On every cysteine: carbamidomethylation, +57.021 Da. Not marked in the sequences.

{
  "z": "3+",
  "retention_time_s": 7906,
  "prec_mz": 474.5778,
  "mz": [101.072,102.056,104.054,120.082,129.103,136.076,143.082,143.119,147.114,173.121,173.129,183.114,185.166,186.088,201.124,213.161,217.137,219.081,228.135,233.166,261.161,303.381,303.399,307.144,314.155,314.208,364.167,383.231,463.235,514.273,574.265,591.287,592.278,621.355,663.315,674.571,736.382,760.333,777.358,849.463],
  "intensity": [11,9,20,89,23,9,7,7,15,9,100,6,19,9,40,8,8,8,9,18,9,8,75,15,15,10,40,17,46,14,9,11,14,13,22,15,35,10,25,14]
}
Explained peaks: 147.114 -> y1; 307.144 -> y2; 364.167 -> y3; 463.235 -> y4; 592.278 -> y5; 663.315 -> y6; 777.358 -> y7; 201.124 -> b2; 314.208 -> b3; 129.103 -> y1-H2O; 574.265 -> y5-H2O; 760.333 -> y7-NH3; 183.114 -> b2-H2O; 383.231 -> b4-H2O; 514.273 -> b5-H2O; 173.129 -> a2; 186.088 -> NA internal; 219.081 -> SM internal; 228.135 -> IN internal; 102.056 -> imm E; 104.054 -> imm M
Candidate peptides:
#1 SILSMINAEVGCK | confident, 99%
Modified residues: only the fixed ones
Molecular formula: C59H104N16O20S2
Precursor error: +4.3 ppm
Share of listed intensity explained: 55%
Protein: alanine transaminase (Alat, Q9VYD9)
Taxon: Drosophila melanogaster

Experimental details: This one is from Drosophila melanogaster. Protease for the digest: trypsin. Fragmentation method: HCD.